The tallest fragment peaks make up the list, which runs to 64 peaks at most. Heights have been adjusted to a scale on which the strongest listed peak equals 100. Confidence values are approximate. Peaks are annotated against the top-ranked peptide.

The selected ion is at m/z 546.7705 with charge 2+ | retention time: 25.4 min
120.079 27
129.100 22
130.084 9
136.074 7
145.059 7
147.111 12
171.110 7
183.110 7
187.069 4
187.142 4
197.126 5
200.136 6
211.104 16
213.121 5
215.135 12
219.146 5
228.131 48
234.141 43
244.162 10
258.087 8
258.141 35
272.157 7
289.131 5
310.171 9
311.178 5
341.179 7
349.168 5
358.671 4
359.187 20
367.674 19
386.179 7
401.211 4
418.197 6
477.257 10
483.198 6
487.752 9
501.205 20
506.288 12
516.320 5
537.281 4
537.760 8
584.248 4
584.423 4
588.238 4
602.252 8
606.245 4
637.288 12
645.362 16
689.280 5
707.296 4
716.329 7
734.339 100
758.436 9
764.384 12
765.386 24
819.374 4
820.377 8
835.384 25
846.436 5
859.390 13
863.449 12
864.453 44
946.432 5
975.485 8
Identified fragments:
  129.10 y1-H2O
  130.08 y1-NH3
  147.11 y1
  171.11 b2
  258.14 b3
  341.18 b4-H2O
  358.67 y6-H2O^2
  359.19 b4
  367.67 y6^2
  418.20 y7^2
  537.76 p-H2O^2
  716.33 y6-H2O
  734.34 y6
  835.38 y7
Candidate sequences:
1. GLSTVVC(+57.02)DNK (highly likely)
Modifications: carbamidomethylation on C7 | Elemental formula: C44H77N13O17S | Error: -1.5 ppm | Matched intensity: 35% | Cleavages seen: 4 of 9 | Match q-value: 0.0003

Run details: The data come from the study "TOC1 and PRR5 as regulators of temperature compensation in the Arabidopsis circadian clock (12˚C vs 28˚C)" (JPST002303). Taxon: Arabidopsis thaliana. Proteolytic enzyme: trypsin. Instrument = Orbitrap Exploris 480; fragmentation = HCD.